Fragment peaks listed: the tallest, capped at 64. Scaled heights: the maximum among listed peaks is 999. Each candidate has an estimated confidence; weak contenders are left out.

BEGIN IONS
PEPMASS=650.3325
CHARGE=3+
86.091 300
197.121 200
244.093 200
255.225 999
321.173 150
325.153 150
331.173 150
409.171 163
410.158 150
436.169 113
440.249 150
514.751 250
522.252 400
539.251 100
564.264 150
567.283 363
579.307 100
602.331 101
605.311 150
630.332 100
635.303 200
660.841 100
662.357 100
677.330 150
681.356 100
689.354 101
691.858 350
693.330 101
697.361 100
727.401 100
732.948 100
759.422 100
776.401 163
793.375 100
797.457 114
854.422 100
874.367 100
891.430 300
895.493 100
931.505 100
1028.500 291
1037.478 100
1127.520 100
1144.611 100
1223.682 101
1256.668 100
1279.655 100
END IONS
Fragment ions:
| m/z | ion |
|---|---|
| 321.173 | y3 |
| 564.264 | y5 |
| 677.330 | y6 |
| 776.401 | y7 |
| 891.430 | y8 |
| 1028.500 | y9 |
| 514.751 | y9++ |
| 1127.520 | y10 |
| 635.303 | y12++ |
| 691.858 | y13++ |
| 567.283 | b5 |
| 854.422 | y16-NH3++ |
| 436.169 | b4-H2O |
| 662.357 | b6-H2O |
| 197.121 | a2 |
Putative IDs:
- (-17.03)-QLDNILAAVHDVLNESSK (high)
Formula: C84H137N23O30
Theoretical neutral mass: 1947.9902 Da
Precursor error: -7.4 ppm
Matched intensity: 37%
Protein: Serine/threonine-protein kinase SMG1 (SMG1, Q96Q15)
Protein positions: 188-205
Organism: Homo sapiens

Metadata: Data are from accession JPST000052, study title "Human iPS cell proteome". Organism: Homo sapiens. Proteome profiling of a human induced pluripotent stem cell line by one-shot nano LC-MS/MS using meter-scale monolithic silica capillary columns. The study assesses the depth and speed of single-run proteome analysis rather than comparing biological conditions. Tryptic digest of iPS cell lysate analysed by one-shot nano LC-MS/MS on meter-scale monolithic silica capillary columns with a TripleTOF 5600. The peptides result from digestion with trypsin. The experiment used TripleTOF 5600 as its mass spectrometer.